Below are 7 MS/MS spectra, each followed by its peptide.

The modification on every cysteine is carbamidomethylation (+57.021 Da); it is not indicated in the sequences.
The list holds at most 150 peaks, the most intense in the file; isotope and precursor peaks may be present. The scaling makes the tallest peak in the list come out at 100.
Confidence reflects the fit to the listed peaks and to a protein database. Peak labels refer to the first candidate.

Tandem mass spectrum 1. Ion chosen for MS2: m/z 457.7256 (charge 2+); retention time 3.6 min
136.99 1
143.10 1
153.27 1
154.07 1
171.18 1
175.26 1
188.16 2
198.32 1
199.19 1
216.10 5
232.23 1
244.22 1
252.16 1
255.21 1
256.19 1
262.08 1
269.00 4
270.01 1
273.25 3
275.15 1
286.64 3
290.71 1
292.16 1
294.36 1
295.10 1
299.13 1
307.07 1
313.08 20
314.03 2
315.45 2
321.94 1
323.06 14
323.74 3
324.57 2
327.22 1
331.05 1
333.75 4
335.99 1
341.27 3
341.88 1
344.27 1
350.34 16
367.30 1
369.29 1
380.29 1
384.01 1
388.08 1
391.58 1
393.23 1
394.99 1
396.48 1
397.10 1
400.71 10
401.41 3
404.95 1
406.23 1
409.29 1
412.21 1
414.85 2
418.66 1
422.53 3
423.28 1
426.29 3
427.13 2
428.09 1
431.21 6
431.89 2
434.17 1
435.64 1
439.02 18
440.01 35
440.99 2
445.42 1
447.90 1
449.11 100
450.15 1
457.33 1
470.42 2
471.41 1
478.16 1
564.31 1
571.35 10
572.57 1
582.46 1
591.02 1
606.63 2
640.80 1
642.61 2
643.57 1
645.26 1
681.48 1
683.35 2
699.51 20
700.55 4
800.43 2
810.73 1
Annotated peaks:
y4 470.42
y5 +T 571.35
y7 +GA 699.51
y7++ 350.34
y8 +T 800.43
y8++ 400.71
b2 +NT 216.10
b3 +G 273.25
y7-H2O++ 341.27
a2 188.16
prec-H2O++ 449.11
y7 13C 700.55
Top hit: NTGATHTGR
ID confidence: firm
PTMs: none; Precursor error: +0.1 ppm; Cleavages seen: 5 of 8; Residues whose order the peaks leave open: H6-R9

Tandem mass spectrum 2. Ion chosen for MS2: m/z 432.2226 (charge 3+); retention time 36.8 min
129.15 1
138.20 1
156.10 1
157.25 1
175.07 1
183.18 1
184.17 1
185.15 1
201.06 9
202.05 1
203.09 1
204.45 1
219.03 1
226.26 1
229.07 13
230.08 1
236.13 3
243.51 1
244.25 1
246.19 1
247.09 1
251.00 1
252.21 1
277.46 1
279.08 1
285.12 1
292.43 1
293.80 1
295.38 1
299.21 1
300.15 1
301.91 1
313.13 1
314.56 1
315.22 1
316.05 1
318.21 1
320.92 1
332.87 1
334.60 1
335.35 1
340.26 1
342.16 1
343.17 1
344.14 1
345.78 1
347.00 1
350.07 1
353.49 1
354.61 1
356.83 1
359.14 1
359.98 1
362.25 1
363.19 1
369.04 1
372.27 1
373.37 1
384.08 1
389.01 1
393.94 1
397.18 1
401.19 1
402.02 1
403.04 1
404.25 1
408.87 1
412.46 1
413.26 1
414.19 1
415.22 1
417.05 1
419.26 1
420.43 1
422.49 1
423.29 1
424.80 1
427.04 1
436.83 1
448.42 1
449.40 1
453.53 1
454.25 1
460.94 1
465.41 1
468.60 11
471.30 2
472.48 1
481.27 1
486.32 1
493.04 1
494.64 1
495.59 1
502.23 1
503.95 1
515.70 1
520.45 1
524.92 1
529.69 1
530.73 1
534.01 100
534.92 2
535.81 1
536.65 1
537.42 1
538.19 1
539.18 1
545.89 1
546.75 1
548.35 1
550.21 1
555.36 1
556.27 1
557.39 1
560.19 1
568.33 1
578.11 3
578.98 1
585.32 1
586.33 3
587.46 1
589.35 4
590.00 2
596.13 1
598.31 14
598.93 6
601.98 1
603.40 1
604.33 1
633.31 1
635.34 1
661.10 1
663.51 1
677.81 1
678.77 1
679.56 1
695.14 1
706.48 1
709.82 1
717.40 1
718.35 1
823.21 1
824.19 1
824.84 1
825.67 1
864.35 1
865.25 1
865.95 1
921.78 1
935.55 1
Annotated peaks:
y4++ 236.13
y5 +D 586.33
y8++ +AFM 468.60
y9++ +M 534.01
y10++ +E 598.31
b2 +VE 229.07
b5 +MAF 578.11
y10-H2O++ 589.35
a2 201.06
b5 13C 578.98
y5 13C 587.46
Top hit: VEMAFMDVKPK
ID confidence: firm
PTMs: none; Precursor error: -0.1 ppm; Cleavages seen: 6 of 10; Residues whose order the peaks leave open: A4-F5, V8-K11

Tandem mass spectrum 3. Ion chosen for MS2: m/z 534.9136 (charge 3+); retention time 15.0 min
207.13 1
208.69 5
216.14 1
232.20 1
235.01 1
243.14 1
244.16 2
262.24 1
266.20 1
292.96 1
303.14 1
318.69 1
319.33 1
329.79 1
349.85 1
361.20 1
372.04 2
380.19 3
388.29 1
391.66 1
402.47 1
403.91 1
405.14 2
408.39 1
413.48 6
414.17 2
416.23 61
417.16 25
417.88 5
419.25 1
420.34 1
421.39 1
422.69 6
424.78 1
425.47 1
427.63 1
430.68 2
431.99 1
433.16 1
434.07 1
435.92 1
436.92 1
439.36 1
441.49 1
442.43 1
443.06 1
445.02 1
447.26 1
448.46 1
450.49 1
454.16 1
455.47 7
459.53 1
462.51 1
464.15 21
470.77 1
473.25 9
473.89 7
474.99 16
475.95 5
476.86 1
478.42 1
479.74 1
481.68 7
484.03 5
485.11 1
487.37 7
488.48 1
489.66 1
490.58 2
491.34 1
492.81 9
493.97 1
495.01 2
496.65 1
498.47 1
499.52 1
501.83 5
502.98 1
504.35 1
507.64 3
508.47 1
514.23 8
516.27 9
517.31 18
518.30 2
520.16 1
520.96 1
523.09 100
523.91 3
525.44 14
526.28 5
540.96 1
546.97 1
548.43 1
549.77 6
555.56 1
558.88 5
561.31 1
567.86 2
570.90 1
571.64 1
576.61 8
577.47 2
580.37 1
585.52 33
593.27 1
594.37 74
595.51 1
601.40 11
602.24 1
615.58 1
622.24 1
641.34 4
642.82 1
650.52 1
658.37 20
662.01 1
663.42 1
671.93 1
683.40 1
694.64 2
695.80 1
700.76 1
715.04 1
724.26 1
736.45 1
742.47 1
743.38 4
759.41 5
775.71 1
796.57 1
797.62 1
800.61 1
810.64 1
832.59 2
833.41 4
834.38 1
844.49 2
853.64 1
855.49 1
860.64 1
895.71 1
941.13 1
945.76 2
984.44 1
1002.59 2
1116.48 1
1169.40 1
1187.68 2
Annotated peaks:
y4 416.23
y4++ 208.69
y6 +NA 601.40
y7 +G 658.37
y8 +T 759.41
y8++ 380.19
b6 743.38
b7 +T 844.49
b7++ 422.69
b8++ +T 473.25
b9++ +G 501.83
b11++ +NA 594.37
y7-NH3 641.34
b8-H2O++ 464.15
b9-H2O++ 492.81
b11-H2O++ 585.52
y6 13C 602.24
Top hit: DFHSQQTTGNAPSGR
ID confidence: firm
PTMs: none; Precursor error: +0.5 ppm; Cleavages seen: 5 of 14; Residues whose order the peaks leave open: D1-Q6, N10-A11, P12-R15

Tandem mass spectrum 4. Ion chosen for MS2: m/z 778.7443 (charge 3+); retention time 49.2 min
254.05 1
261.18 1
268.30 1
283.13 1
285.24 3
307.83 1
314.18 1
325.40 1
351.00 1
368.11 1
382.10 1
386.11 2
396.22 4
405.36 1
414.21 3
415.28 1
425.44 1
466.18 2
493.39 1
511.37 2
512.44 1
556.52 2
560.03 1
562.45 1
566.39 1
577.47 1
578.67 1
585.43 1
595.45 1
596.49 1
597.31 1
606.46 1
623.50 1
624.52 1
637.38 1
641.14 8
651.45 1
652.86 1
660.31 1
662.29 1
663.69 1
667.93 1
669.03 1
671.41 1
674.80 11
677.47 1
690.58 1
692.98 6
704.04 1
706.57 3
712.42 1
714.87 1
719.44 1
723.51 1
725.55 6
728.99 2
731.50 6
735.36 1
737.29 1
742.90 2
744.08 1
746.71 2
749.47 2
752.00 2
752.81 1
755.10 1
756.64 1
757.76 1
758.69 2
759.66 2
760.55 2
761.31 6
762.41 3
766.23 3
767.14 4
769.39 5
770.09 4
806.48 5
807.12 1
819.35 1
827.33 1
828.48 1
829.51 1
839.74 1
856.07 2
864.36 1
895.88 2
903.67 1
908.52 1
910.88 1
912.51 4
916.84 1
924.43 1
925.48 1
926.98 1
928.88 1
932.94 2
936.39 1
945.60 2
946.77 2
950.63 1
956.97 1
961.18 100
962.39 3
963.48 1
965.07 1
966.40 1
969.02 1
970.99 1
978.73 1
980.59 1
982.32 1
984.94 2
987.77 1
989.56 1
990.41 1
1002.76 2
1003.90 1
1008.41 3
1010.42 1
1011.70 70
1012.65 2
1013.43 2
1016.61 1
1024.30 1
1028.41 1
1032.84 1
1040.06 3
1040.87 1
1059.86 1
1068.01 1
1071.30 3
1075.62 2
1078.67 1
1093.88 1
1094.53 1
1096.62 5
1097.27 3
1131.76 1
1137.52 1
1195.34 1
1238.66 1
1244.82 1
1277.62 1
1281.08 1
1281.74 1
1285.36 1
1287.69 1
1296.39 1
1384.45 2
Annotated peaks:
y7 945.60
y12++ 692.98
y14++ +NL 806.48
y15++ +V 856.07
y16++ +L 912.51
y17++ +P 961.18
y17+++ 641.14
y18++ +T 1011.70
y18+++ 674.80
y20++ +GI 1096.62
y20+++ 731.50
b5 414.21
b5-H2O 396.22
b5 13C 415.28
Top hit: AAGITPLVNLPGVGENYQDHIR
ID confidence: good
PTMs: none; Precursor error: -0.7 ppm; Cleavages seen: 8 of 21; Residues whose order the peaks leave open: G3-I4, N9-L10, P11-E15, N16-R22

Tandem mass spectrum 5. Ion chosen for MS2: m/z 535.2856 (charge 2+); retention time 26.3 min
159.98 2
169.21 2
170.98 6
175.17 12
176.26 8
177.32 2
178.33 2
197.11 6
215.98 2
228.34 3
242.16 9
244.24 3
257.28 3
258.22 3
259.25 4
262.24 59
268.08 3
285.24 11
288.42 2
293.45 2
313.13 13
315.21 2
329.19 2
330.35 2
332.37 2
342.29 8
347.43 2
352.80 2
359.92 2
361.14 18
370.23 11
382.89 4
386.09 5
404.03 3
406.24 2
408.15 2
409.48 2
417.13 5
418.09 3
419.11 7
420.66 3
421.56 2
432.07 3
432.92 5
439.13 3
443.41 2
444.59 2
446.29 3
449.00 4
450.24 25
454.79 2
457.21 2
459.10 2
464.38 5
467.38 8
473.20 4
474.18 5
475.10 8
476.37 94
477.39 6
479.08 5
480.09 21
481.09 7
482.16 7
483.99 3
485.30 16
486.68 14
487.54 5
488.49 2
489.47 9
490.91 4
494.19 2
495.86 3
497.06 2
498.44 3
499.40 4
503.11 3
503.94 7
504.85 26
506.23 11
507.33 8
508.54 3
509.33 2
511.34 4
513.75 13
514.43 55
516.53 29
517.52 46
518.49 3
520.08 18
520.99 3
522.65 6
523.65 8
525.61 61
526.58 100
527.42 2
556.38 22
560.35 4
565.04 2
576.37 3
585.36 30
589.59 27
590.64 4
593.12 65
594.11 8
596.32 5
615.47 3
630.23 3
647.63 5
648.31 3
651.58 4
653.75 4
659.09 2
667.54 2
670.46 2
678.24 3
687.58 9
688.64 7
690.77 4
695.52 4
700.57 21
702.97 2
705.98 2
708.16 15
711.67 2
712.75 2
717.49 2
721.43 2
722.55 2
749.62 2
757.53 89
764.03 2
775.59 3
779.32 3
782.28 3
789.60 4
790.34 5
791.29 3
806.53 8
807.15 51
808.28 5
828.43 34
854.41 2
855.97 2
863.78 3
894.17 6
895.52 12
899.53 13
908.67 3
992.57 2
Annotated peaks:
y1 +R 175.17
y2 +I 288.42
y4 +PE 514.43
y5 +A 585.36
y6 +D 700.57
y7 +G 757.53
y8 +A 828.43
y9 +A 899.53
y9++ 450.24
b3 +GLA 242.16
b4 +A 313.13
b5 +G 370.23
b6 +D 485.30
b7 +A 556.38
b10 +PEI 895.52
b6-H2O 467.38
a4 285.24
prec-H2O++ 526.58
Top hit: GLAAGDAPEIR
ID confidence: firm
PTMs: none; Precursor error: +0.3 ppm; Cleavages seen: 8 of 10; Residues whose order the peaks leave open: G1-L2, P8-E9

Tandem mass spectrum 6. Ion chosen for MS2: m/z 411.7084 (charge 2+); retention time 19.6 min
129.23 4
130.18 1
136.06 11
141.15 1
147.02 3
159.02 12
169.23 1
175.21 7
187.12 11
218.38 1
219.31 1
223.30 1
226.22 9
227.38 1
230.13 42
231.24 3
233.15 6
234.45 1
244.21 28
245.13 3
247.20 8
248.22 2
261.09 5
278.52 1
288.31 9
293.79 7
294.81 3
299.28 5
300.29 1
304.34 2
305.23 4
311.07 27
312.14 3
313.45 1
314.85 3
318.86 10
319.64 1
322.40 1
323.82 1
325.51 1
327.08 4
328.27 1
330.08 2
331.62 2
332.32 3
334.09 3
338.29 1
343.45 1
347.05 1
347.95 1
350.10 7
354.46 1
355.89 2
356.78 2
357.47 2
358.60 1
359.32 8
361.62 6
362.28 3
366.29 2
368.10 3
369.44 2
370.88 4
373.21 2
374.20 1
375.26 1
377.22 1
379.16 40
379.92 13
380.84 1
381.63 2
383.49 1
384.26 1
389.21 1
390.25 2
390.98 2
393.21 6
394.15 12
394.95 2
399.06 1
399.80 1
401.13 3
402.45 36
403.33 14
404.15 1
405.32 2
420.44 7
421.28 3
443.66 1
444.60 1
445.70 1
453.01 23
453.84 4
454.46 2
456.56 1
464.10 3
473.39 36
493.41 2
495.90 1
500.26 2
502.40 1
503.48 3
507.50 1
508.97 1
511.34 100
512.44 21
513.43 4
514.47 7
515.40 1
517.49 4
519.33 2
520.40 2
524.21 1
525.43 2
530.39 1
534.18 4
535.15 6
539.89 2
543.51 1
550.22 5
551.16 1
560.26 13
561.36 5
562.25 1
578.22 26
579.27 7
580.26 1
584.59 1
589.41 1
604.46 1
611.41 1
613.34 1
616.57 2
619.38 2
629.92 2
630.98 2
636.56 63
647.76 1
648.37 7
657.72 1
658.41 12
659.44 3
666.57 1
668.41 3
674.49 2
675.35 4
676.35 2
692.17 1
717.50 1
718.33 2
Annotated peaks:
y1 +R 175.21
y2 +I 288.31
y3 +A 359.32
y4 +N 473.39
y5 +Y 636.56
y5++ 318.86
b2 +DA 187.12
b6 648.37
a2 159.02
prec-H2O++ 402.45
imm Y 136.06
Top hit: DAYNAIR
ID confidence: good
PTMs: none; Precursor error: -1.1 ppm; Cleavages seen: 5 of 6; Residues whose order the peaks leave open: D1-A2

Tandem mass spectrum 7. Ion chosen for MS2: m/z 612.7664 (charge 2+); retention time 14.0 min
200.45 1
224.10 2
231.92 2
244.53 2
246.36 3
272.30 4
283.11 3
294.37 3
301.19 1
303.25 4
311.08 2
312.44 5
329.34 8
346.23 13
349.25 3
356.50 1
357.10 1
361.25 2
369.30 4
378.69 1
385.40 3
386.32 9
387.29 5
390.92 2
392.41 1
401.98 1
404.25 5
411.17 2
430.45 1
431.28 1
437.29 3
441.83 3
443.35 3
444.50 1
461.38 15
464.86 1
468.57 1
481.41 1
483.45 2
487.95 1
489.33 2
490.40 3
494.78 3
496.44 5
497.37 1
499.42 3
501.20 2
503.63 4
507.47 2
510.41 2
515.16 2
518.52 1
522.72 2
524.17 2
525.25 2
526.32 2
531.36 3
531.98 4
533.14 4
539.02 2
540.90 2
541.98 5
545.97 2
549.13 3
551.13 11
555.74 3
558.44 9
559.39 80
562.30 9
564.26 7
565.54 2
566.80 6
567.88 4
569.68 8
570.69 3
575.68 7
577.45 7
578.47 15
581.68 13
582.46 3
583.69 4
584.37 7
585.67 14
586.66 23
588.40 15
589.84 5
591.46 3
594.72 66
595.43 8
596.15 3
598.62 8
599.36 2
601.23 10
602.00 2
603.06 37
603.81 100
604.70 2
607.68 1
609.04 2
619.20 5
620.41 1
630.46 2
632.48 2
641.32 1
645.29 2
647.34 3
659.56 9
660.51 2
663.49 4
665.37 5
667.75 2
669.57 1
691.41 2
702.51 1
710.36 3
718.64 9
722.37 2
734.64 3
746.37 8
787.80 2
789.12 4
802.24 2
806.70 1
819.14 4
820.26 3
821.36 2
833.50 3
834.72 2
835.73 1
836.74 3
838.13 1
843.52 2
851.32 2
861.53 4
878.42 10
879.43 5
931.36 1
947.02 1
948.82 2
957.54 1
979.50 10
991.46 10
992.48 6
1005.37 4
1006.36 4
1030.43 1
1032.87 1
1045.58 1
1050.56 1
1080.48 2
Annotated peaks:
y3 +GNR 346.23
y4 +D 461.38
y5 +T 562.30
y8 +CVG 878.42
y9 +T 979.50
y10 +T 1080.48
b9 879.43
y6-H2O 601.23
b5-H2O 489.33
b6-H2O 588.40
b8-H2O 746.37
b4-H2O or y3-NH3 329.34
prec-H2O++ 603.81
Top hit: SGTTCVGTDGNR
ID confidence: firm
PTMs: only the fixed ones; Precursor error: -1.5 ppm; Cleavages seen: 6 of 11; Residues whose order the peaks leave open: S1-G2, C5-G7, G10-R12

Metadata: Species of origin: Verticillium longisporum. Supernatant proteins precipitated with TCA/acetone, separated by 12% SDS-PAGE, lanes cut into ten slices, in-gel trypsin digestion; C18 PepMap nano-LC with LTQ Velos Pro MS/MS; Proteome Discoverer Sequest/Mascot search, spectral counting. Sample conditions: strain: Vl43; material: culture supernatant (exoproteome); medium: simulated xylem medium; time: 4 days in test medium after 4 days pre-culture. Protease: trypsin. Tandem mass spectra were obtained on LTQ Orbitrap Velos by means of CID fragmentation. Fragment tolerance: 0.5 m/z.